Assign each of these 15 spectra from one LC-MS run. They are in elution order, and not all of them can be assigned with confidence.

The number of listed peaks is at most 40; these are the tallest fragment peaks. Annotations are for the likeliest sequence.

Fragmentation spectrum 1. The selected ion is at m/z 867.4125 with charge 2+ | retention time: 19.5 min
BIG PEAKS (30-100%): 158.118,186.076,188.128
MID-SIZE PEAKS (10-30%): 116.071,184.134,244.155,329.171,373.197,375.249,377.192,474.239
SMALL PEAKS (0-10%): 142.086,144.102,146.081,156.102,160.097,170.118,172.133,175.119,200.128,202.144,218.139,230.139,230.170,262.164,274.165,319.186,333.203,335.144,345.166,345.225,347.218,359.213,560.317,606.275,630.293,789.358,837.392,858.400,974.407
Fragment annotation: 175.12 y1 +R | 345.23 y3 +LG | 630.29 y10++ | 359.21 b1 +(tmt)-E | 474.24 b2 +D | 974.41 b6 | 606.28 a3 | 858.40 prec-NH3++ | 230.17 tag ion
Sequence: (tmt)-EDC(cam)PQDREELGR isolated at M+1, likely

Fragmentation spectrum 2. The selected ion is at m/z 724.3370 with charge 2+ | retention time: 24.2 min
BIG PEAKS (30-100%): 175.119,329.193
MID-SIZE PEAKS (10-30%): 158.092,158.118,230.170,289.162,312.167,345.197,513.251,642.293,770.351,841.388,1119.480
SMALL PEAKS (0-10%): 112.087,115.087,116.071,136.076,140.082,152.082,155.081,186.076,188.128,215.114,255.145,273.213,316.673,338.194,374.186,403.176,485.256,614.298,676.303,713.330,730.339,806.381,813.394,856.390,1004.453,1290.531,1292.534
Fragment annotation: 175.12 y1 +R | 329.19 y3 +GP | 806.38 y8 | 345.20 b1 +(tmt)-D | 513.25 b3 +GE(-h2o) | 642.29 b4 +E | 713.33 b5 +A | 770.35 b6 +G | 841.39 b7 +A | 1004.45 b8 +Y | 1119.48 b9 +D | 158.09 y1-NH3 | 255.15 y2-NH3 | 312.17 y3-NH3 | 485.26 a3 | 614.30 a4 | 813.39 a7 | 155.08 int(GP) | 112.09 immonium R-NH3 | 136.08 immonium Y | 230.17 tag ion
Sequence: (tmt)-DGE(-h2o)EAGAYDGPR, likely

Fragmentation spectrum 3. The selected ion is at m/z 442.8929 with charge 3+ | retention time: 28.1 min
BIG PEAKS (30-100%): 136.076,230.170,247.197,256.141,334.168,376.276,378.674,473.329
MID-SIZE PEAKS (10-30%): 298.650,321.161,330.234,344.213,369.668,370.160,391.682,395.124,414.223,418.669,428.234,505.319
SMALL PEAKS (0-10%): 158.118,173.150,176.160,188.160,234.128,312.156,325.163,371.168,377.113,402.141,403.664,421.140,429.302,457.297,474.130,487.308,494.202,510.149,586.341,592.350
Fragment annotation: 376.28 y1 +K(tmt) | 473.33 y2 +P | 371.17 y4++ +DD(ca) | 344.21 b1 +(tmt)-N | 457.30 b2 +I | 586.34 b3 +E | 429.30 a2 | 230.17 tag ion
Sequence: (tmt)-NIEDDPK(tmt) with a calcium ion in place of two protons (+37.947 Da); the site is not settled, probable

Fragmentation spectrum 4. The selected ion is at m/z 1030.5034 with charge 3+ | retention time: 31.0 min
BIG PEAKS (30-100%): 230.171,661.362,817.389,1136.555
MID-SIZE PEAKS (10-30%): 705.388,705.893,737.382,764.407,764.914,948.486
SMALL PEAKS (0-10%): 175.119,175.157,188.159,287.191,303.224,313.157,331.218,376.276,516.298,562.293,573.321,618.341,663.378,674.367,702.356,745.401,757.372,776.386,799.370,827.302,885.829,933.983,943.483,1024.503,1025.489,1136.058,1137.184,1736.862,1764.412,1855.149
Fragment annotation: 175.12 y1 +R | 562.29 y5 | 661.36 y6 +V | 776.39 y7 +D | 764.41 y11++ | 1136.06 y18++ | 331.22 b1 +(tmt)-T | 516.30 b3 +GQ | 573.32 b4 +G | 702.36 b5 +E | 817.39 b6 +D | 933.98 y14-H2O++ | 799.37 b6-H2O | 303.22 a1 | 674.37 a5 | 230.17 tag ion | 764.91 y11++ isotope | 1136.56 y18++ isotope
Sequence: (tmt)-TGQGEDPSSDELDK(tmt)EQHDVTNATR isolated at M+2, probable
Mods: a TMT 6/10/11-plex tag on the N-terminus and a TMT 6/10/11-plex tag on K14; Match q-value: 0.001

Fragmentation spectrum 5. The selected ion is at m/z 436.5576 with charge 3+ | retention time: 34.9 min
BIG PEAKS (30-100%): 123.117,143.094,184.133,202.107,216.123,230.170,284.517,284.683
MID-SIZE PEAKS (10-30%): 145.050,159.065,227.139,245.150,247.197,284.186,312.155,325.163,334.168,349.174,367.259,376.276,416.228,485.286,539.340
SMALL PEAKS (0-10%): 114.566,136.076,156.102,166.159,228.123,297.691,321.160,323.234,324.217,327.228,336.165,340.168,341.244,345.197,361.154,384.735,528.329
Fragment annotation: 376.28 y1 +K(tmt) | 539.34 y2 +Y | 345.20 b1 +(tmt)-D | 136.08 immonium Y | 230.17 tag ion
Sequence: (tmt)-DIASDYK(tmt) and a calcium ion in place of two protons (+37.947 Da), position not fixed by the fragments, unlikely

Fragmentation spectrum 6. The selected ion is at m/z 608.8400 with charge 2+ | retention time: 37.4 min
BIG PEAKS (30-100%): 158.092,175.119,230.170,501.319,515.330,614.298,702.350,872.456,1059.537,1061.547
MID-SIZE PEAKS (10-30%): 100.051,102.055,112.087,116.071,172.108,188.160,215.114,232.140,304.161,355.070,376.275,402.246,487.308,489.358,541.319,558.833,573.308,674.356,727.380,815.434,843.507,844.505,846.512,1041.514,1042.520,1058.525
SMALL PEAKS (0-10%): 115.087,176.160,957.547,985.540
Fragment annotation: 175.12 y1 +R | 232.14 y2 +G | 402.25 y4 +GL | 515.33 y5 +L | 573.31 b2 +(tmt)-DK(succ) | 702.35 b3 +E | 815.43 b4 +L | 872.46 b5 +G | 985.54 b6 +L | 158.09 y1-NH3 | 215.11 y2-NH3 | 674.36 a3 | 957.55 a6 | 102.06 immonium E | 112.09 immonium R-NH3 | 230.17 tag ion
Sequence: (tmt)-DK(succ)ELGLGR, probable
Mods: a TMT 6/10/11-plex tag on the N-terminus and succinylation on K2; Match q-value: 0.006

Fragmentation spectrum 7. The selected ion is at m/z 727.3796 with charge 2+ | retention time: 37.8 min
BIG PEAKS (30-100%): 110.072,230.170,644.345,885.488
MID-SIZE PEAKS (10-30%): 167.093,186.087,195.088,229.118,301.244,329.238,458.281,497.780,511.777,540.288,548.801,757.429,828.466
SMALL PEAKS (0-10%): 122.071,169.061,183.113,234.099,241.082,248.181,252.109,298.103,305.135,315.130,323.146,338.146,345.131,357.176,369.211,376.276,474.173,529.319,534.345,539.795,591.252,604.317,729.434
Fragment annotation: 329.24 b1 +(tmt)-V | 458.28 b2 +E | 529.32 b3 +A | 644.35 b4 +D | 757.43 b5 +L | 828.47 b6 +A | 885.49 b7 +G | 511.78 b8++ +H | 540.29 b9++ +G | 604.32 b10++ +Q | 229.12 y2-H2O | 357.18 y3-H2O | 305.14 y6-NH3++ | 301.24 a1 | 729.43 a5 | 167.09 int(GH-CO) | 186.09 int(GQ) | 195.09 int(GH) | 252.11 int(GHG) | 315.13 int(GQE) | 323.15 int(HGQ) | 110.07 immonium H | 230.17 tag ion
Sequence: (tmt)-VEADLAGHGQEV, probable; (tmt)-VEADIAGHGQEV, unlikely
These differ only by I and L, which have the same mass.
Mods: a TMT 6/10/11-plex tag on the N-terminus; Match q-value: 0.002

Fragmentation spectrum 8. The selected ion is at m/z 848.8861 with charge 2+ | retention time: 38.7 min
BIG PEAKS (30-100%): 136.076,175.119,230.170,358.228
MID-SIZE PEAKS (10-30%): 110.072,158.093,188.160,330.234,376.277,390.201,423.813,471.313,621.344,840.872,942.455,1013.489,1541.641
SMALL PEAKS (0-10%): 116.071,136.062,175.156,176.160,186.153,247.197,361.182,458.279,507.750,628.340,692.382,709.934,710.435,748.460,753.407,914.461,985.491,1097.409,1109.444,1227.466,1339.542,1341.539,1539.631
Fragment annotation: 175.12 y1 +R | 361.18 y3 +GE | 1097.41 y9 | 1339.54 y11 +LE | 358.23 b1 +(tmt)-Q | 471.31 b2 +L | 942.46 b6 | 1013.49 b7 +A | 158.09 y1-NH3 | 330.23 a1 | 914.46 a6 | 985.49 a7 | 136.08 immonium Y | 230.17 tag ion
Sequence: (tmt)-QLED(-h2o)MNAYC(cam)GER, probable
Mods: a TMT 6/10/11-plex tag on the N-terminus, dehydration on D4 and carbamidomethylation on C9; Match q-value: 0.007

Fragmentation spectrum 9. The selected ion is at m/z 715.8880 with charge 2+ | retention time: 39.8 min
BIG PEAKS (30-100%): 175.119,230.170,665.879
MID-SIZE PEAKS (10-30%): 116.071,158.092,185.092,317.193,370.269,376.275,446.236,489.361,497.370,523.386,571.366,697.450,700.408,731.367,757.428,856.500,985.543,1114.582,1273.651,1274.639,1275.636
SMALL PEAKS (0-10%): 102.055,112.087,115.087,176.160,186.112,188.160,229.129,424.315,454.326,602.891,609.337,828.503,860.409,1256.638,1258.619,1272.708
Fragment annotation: 175.12 y1 +R | 317.19 y3 +AA | 446.24 y4 +E | 731.37 y7 +GVE | 860.41 y8 +E | 571.37 b2 +(tmt)-IK(succ) | 700.41 b3 +E | 757.43 b4 +G | 856.50 b5 +V | 985.54 b6 +E | 1114.58 b7 +E | 158.09 y1-NH3 | 229.13 y2-NH3 | 828.50 a5 | 102.06 immonium E | 112.09 immonium R-NH3 | 230.17 tag ion
Sequence: (tmt)-IK(succ)EGVEEAAR, probable
Mods: a TMT 6/10/11-plex tag on the N-terminus and succinylation on K2; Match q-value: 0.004

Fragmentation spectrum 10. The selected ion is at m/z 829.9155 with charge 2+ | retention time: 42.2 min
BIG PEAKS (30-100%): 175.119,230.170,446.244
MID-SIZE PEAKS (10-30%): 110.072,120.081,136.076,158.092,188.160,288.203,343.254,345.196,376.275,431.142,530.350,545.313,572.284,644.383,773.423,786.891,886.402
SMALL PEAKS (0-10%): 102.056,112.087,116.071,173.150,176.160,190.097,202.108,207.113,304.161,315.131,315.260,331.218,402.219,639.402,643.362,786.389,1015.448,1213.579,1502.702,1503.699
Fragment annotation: 175.12 y1 +R | 572.28 y4 +YSF | 886.40 y7 +GQE | 1015.45 y8 +E | 1213.58 y10 +VV | 331.22 b1 +(tmt)-T | 446.24 b2 +D | 545.31 b3 +V | 644.38 b4 +V | 773.42 b5 +E | 158.09 y1-NH3 | 315.13 int(EGQ) | 102.06 immonium E | 112.09 immonium R-NH3 | 120.08 immonium F | 136.08 immonium Y | 230.17 tag ion
Sequence: (tmt)-TDVVEGQEYSFR, confident
Mods: a TMT 6/10/11-plex tag on the N-terminus; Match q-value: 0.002

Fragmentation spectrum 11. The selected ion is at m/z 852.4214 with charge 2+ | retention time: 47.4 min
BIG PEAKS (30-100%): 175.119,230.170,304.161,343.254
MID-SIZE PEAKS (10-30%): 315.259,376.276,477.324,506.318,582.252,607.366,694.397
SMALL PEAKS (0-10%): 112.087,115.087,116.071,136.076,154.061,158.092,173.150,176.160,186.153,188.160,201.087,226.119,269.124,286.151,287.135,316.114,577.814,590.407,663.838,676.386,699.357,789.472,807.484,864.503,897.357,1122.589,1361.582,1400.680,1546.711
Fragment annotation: 175.12 y1 +R | 304.16 y2 +E | 582.25 y4 +YD | 897.36 y7 +GE(me)D | 1361.58 y11 | 343.25 b1 +(tmt)-I | 506.32 b2 +Y | 607.37 b3 +T | 694.40 b4 +S | 807.48 b5 +I | 864.50 b6 +G | 1122.59 b8 +E(me)D | 1400.68 b10 +YD | 158.09 y1-NH3 | 286.15 y2-H2O | 287.14 y2-NH3 | 676.39 b4-H2O | 789.47 b5-H2O | 315.26 a1 | 201.09 int(GE(me)) | 316.11 int(GE(me)D) | 112.09 immonium R-NH3 | 136.08 immonium Y | 230.17 tag ion
Sequence: (tmt)-IYTSIGE(me)DYDER, likely; (tmt)-IYTSIGED(me)YDER, unlikely
Localization is not certain.

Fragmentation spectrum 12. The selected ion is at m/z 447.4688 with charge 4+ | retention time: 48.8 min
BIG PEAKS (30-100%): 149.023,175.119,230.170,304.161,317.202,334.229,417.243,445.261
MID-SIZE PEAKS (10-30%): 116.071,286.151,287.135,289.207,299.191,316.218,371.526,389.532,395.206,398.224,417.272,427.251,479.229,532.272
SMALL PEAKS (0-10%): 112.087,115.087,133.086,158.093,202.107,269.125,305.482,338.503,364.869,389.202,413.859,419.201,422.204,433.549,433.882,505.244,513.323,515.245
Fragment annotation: 175.12 y1 +R | 304.16 y2 +E | 417.24 y3 +I | 532.27 y4 +D | 317.20 b1 +(tmt)-S | 445.26 b2 +Q | 158.09 y1-NH3 | 286.15 y2-H2O | 287.14 y2-NH3 | 515.25 y4-NH3 | 427.25 b2-H2O | 289.21 a1 | 112.09 immonium R-NH3 | 230.17 tag ion
Sequence: (tmt)-SQLSC(cam)VVVDDIER + a calcium ion in place of two protons (+37.947 Da) (site open), probable

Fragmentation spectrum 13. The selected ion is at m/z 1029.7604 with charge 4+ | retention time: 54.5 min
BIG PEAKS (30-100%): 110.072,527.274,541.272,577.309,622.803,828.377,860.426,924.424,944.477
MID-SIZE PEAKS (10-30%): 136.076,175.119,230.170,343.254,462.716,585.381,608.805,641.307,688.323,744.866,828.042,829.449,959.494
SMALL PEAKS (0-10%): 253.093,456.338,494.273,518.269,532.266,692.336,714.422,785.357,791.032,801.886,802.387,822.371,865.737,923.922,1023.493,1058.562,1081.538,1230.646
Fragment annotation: 175.12 y1 +R | 494.27 y4 +GVY | 641.31 y5 +M(ox) | 924.42 y8 +PAD | 462.72 y8++ | 1023.49 y9 +V | 343.25 b1 +(tmt)-L | 456.34 b2 +L | 585.38 b3 +E | 714.42 b4 +E | 829.45 b5 +D | 944.48 b6 +D | 1081.54 b7 +H | 541.27 b7++ | 622.80 b8++ +Y | 688.32 b9++ +M | 744.87 b10++ +I | 801.89 b11++ +N | 923.92 b13++ +ED | 785.36 b18+++ | 828.04 b19+++ +Q | 865.74 b20+++ +L | 577.31 y5-CH4SO | 692.34 y6-CH4SO | 860.43 y8-CH4SO | 959.49 y9-CH4SO | 1058.56 y10-CH4SO | 1230.65 y12-CH4SO | 532.27 b7-H2O++ | 253.09 int(DH) | 110.07 immonium H | 136.08 immonium Y | 230.17 tag ion | 802.39 b11++ isotope | 828.38 b19+++ isotope
Sequence: (tmt)-LLEEDDHYMINEDQQGGHQLIITAVVPADM(ox)GVYR isolated at M+1, confident
Mods: a TMT 6/10/11-plex tag on the N-terminus and oxidation on M30; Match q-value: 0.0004

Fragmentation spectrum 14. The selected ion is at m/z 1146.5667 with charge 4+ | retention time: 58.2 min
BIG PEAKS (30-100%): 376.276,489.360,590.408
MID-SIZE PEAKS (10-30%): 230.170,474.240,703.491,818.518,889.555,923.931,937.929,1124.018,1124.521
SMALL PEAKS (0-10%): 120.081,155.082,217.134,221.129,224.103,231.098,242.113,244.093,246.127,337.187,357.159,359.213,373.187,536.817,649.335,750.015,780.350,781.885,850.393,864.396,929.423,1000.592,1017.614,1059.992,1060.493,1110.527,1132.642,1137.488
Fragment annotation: 376.28 y1 +K(tmt) | 489.36 y2 +I | 590.41 y3 +T | 703.49 y4 +L | 818.52 y5 +D | 889.56 y6 +A | 1017.61 y7 +Q | 1132.64 y8 +D | 359.21 b1 +(tmt)-E | 474.24 b2 +D | 1137.49 b8 | 780.35 b11++ +HRE | 864.40 b13++ +PA | 937.93 b14++ +F | 1059.99 b16++ +PF | 1124.02 b17++ +Q | 1000.59 y7-NH3 | 929.42 b14-NH3++ | 155.08 int(PG) | 224.10 int(PGS-H2O) | 231.10 int(TE) | 242.11 int(PGS) | 244.09 int(DQ) | 373.19 int(PFQ) | 120.08 immonium F | 230.17 tag ion | 1060.49 b16++ isotope | 1124.52 b17++ isotope
Sequence: (tmt)-EDGTW(diox)GTEHREPAFPFQPGSITEVC(cam)ITFDQADLTIK(tmt), unlikely

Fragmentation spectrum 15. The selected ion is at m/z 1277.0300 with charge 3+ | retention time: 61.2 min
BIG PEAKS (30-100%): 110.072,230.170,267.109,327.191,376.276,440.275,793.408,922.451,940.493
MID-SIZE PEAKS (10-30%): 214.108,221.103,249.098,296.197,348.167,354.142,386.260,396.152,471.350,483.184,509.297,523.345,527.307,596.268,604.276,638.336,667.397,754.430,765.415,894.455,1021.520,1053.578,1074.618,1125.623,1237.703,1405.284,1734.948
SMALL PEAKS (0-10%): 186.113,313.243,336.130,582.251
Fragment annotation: 376.28 y1 +K(tmt) | 523.35 y2 +F | 667.40 y4 +GS | 754.43 y5 +S | 940.49 y7 +GE | 1053.58 y8 +L | 1237.70 y10 +LA | 1734.95 y15 | 336.13 int(SEH-H2O) | 354.14 int(SEH) | 396.15 int(EHE) | 483.18 int(SEHE) | 604.28 int(PPFFD) | 110.07 immonium H | 230.17 tag ion
Sequence: (tmt)-LILSEHEVPPFFDLK(succ)PVSVDLALGESGSFK(tmt), possible

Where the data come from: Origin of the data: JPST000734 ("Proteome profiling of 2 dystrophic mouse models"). The sample was prepared from Mus musculus. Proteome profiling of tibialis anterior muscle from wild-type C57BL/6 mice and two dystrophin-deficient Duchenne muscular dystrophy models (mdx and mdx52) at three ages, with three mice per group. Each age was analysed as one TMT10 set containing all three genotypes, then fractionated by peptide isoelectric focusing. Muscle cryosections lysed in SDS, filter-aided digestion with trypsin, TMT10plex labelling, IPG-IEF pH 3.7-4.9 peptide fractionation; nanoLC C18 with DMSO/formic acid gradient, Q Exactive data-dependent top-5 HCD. Sample conditions: strain: C57BL/6 background; material: tibialis anterior muscle; health: mixed: healthy and Duchenne muscular dystrophy models; time: 16 weeks of age; multiplexed genotypes: wild type, mdx, mdx52 (3 mice each); fraction: IEF fraction 22. Digestion: trypsin. The mass spectrometer used was Q Exactive, with HCD as the fragmentation method.